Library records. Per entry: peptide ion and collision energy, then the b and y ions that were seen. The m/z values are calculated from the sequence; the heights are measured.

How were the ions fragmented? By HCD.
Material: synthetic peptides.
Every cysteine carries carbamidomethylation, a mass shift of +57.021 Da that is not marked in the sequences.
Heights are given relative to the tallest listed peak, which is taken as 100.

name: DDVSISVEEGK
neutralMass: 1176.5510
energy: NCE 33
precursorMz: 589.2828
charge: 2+
peaks:
  147.113: 11  # y1
  204.134: 18  # y2
  231.061: 46  # b2
  330.130: 19  # b3
  333.177: 17  # y3
  417.162: 13  # b4
  462.219: 23  # y4
  561.288: 14  # y5
  648.320: 78  # y6
  761.404: 33  # y7
  848.436: 100  # y8
  947.504: 11  # y9

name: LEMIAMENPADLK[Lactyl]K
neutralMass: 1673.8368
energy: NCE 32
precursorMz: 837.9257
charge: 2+
peaks:
  147.113: 30  # y1
  243.134: 100  # b2
  347.229: 21  # y2
  374.174: 45  # b3
  429.240: 17  # y7++
  460.313: 6  # y3
  487.258: 13  # b4
  558.296: 4  # b5
  575.340: 11  # y4
  743.430: 23  # y6
  857.473: 11  # y7
  986.515: 11  # y8
  1029.474: 1  # b9
  1117.556: 23  # y9
  1188.593: 65  # y10
  1301.677: 3  # y11
  1561.760: 1  # y13

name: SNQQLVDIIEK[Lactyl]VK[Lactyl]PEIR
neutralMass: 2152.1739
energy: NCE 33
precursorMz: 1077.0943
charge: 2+
peaks:
  175.119: 21  # y1
  202.082: 9  # b2
  288.203: 29  # y2
  330.141: 15  # b3
  417.246: 3  # y3
  458.199: 24  # b4
  514.298: 100  # y4
  571.283: 25  # b5
  670.352: 9  # b6
  714.414: 59  # y5
  785.379: 6  # b7
  813.483: 30  # y6
  898.463: 6  # b8
  1011.547: 3  # b9
  1013.599: 37  # y7
  1033.578: 4  # y16++
  1140.589: 2  # b10
  1142.642: 58  # y8
  1255.726: 75  # y9
  1340.706: 2  # b11
  1368.810: 32  # y10
  1483.837: 98  # y11
  1582.905: 62  # y12
  1695.989: 26  # y13
  1824.048: 4  # y14